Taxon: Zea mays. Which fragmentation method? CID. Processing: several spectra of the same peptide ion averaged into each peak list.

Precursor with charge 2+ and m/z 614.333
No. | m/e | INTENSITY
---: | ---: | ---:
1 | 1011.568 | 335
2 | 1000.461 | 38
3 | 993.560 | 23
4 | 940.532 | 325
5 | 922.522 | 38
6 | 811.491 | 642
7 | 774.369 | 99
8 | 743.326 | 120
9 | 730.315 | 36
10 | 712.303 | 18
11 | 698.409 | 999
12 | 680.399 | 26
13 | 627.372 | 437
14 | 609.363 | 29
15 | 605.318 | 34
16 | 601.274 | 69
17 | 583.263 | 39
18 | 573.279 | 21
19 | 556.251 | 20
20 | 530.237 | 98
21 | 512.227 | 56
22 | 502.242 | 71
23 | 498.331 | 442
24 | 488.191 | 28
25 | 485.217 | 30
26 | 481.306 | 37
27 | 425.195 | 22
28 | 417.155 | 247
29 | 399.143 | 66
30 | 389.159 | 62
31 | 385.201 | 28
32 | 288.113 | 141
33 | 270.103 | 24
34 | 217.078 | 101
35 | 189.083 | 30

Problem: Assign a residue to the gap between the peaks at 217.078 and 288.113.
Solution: That is a gap of 71.035, so it matches alanine (A) (residue mass 71.037).

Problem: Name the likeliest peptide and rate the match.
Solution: {"SEAELAEPIIR": 0.99}

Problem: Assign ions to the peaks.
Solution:
y(4) 498.331
y(5) 627.372
y(6) 698.409
y(7) 811.491
y(8) 940.532
y(9) 1011.568
b(2) 217.078
b(3) 288.113
b(4) 417.155
b(5) 530.237
b(6) 601.274
b(7) 730.315
y(4)-NH3 481.306
y(5)-H2O 609.363
y(6)-H2O 680.399
y(8)-H2O 922.522
y(9)-H2O 993.560
b(3)-H2O 270.103
b(4)-H2O 399.143
b(5)-H2O 512.227
b(6)-H2O 583.263
b(7)-H2O 712.303
a(2) 189.083
a(4) 389.159
a(5) 502.242
a(6) 573.279
parent-H2O^2+ 605.318
AELA internal 385.201

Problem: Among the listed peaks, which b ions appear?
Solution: b2, b3, b4, b5, b6 and b7.